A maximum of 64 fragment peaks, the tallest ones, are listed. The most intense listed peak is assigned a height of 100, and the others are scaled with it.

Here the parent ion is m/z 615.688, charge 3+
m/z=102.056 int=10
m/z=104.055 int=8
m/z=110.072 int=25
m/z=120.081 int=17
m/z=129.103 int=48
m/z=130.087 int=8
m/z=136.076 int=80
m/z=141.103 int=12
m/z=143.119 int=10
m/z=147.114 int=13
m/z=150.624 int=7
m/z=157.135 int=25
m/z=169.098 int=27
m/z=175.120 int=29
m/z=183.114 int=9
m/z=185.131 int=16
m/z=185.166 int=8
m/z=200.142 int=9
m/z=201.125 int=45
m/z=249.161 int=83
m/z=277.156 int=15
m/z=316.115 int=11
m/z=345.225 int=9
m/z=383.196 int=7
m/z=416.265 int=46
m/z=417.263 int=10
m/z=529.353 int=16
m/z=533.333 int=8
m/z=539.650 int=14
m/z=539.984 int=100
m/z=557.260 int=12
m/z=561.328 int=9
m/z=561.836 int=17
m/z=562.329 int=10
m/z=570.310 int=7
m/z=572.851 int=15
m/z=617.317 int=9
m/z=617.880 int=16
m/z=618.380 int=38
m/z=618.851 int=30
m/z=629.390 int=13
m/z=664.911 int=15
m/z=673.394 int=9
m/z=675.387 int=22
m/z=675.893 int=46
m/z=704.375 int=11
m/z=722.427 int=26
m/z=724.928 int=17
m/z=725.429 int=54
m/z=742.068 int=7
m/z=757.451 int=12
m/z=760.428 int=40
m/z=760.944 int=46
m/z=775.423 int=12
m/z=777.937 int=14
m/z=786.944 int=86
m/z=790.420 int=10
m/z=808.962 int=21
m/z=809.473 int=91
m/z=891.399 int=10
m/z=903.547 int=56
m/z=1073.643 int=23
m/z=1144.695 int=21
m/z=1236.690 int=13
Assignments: 201.125 a2 | 760.428 y14++ | 175.120 y1 | 110.072 immonium H | 675.387 y12++ | 808.962 y15++ | 724.928 y13++ | 617.880 y11++ | 539.650 y15+++ | 102.056 a1 | 561.328 y10++
Top hit: EVPAVDLGAHVIREAIR
Probability: 90%
Chemical formula: C81H137N25O24
Monoisotopic mass: 1844.0268 Da
Intensity explained: 16%
Bonds covered: 7 of 16
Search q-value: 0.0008
Protein match: Acetyl-CoA acetyltransferase (DEACI_1115, A0A8S0WEZ2)

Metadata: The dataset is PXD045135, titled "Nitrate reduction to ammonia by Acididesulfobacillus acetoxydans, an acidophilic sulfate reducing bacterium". The origin of the sample is Acididesulfobacillus acetoxydans. Peptides were produced with trypsin as the protease. The instrument in this experiment was Orbitrap Exploris 480; ions were fragmented by HCD.